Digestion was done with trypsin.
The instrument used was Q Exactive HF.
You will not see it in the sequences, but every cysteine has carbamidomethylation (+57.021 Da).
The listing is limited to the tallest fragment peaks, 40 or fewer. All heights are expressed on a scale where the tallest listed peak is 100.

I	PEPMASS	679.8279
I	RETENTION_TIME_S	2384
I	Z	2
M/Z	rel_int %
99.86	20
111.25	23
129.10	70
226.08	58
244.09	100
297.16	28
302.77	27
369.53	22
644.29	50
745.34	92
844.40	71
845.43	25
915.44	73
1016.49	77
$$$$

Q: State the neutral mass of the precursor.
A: With 1.00728 as the proton mass, (m/z − 1.00728) × 2 = 1357.641 Da.

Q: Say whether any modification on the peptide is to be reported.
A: Negative.

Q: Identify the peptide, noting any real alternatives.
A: ENVTAVTHCATR, 0.99

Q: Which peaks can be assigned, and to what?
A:
226.08,b2-H2O
244.09,b2
644.29,y5
745.34,y6
844.40,y7
915.44,y8
1016.49,y9

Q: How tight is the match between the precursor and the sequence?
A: The calculated value is m/z 679.8277, and the resulting error is +0.3 ppm.

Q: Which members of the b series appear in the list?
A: b2.